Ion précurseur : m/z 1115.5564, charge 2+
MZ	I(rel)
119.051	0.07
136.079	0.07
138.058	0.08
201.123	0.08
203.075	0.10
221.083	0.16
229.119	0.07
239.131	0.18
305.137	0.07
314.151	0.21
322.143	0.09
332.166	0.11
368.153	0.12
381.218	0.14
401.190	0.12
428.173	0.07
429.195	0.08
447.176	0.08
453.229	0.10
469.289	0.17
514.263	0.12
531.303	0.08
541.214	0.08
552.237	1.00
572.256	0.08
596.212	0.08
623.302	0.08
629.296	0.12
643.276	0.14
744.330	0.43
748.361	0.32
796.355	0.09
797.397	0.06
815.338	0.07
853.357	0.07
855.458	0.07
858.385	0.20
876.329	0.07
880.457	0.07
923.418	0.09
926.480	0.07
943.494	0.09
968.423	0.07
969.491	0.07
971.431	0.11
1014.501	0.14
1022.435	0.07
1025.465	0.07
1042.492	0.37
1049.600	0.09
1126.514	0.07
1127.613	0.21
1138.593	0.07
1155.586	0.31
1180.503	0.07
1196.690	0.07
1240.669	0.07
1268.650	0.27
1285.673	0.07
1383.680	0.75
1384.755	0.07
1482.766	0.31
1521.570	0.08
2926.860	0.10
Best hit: DIREDDNIAIIDVPVPSFSD
Probability: 99%
Alternatives: nothing close
Modified residues: none | Chemical formula: C97H152N24O36 | Calculated mass: 2229.0801 Da | Intensity explained: 63% | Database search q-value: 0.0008 | Organism: Homo sapiens | Precursor neutral mass: 2229.098 Da
Fragment assignments:
mz,ion
552.237,y5
1383.680,b12
744.330,b6
1042.492,b9
748.361,y7
1155.586,b10
1482.766,b13
1268.650,b11
314.151,internal-PSF-H2O
858.385,b7
221.083,y2
381.218,internal-PVPS
1014.501,a9
629.296,b5
514.263,b4
368.153,y3
332.166,internal-PSF
971.431,b8
203.075,y2-H2O
322.143,internal-SFS
201.123,a2
229.119,b2
1240.669,a11
1138.593,b10-NH3
1025.465,b9-NH3

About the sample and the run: This sample is of Homo sapiens origin. Sample conditions: run type: fraction series; strain: IHW09063; material: HLA-homozygous B lymphoblastoid cells; medium: RPMI with 15% fetal bovine serum and sodium pyruvate; extract: HLA-DQ-bound peptides (SPVL3 antibody affinity eluate); fraction: RP-HPLC fraction 25. Sample preparation did not include digestion with a protease. Analysis was carried out on TripleTOF 5600.